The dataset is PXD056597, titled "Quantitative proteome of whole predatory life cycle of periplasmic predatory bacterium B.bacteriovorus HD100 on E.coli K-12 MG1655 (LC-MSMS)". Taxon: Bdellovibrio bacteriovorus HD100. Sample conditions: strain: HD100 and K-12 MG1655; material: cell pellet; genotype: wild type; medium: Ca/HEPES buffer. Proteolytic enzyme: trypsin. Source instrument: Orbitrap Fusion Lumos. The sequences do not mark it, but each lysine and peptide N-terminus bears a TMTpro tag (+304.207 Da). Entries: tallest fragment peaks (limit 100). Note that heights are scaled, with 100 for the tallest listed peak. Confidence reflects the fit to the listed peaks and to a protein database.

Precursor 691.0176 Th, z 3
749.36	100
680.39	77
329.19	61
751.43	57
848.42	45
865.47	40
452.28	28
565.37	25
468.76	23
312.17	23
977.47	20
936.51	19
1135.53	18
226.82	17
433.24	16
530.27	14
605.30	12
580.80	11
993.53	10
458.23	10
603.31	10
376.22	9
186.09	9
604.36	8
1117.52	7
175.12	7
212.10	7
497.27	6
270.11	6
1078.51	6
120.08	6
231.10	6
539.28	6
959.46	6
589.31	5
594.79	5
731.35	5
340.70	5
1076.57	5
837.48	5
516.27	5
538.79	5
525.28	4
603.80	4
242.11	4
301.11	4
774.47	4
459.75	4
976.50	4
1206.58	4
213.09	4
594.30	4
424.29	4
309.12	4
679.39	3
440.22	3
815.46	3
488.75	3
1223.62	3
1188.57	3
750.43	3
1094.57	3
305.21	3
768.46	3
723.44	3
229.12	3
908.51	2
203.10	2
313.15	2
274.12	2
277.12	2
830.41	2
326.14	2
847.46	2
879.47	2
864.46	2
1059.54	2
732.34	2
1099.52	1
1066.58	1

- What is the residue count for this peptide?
  A total of 17 residues.

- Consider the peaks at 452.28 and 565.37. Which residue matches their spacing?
  Delta = 113.09; match: leucine or isoleucine (L/I) (residue mass 113.08).

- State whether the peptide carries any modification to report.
  Negative.

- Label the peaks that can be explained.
  120.08 (immonium F), 175.12 (y1), 186.09 (internal-AN), 203.10 (internal-TE-28), 213.09 (internal-TE-18), 229.12 (internal-LD), 231.10 (internal-TE), 277.12 (internal-FE), 301.11 (internal-DAN), 305.21 (intact tag), 312.17 (y3-17), 329.19 (y3), 424.29 (a1), 440.22 (y4-18), 452.28 (b1), 458.23 (y4), 565.37 (b2), 605.30 (y5), 680.39 (b3), 723.44 (a4), 731.35 (y7-18), 732.34 (y7-17), 749.36 (y7), 751.43 (b4), 830.41 (y8-18), 847.46 (b5-18), 848.42 (y8), 865.47 (b5), 908.51 (a6), 936.51 (b6), 959.46 (y9-18), 976.50 (b7-17), 977.47 (y9), 993.53 (b7), 1066.58 (a8), 1076.57 (b8-18), 1078.51 (y10), 1094.57 (b8), 1117.52 (y11-18), 1135.53 (y11), 1188.57 (y12-18), 1206.58 (y12), 1223.62 (b9)

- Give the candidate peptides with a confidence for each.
  FLDANAGTEVGSFEPGR
P(correct): 99%

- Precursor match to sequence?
  That is an error of -1.6 ppm, since the calculated m/z is 691.0187.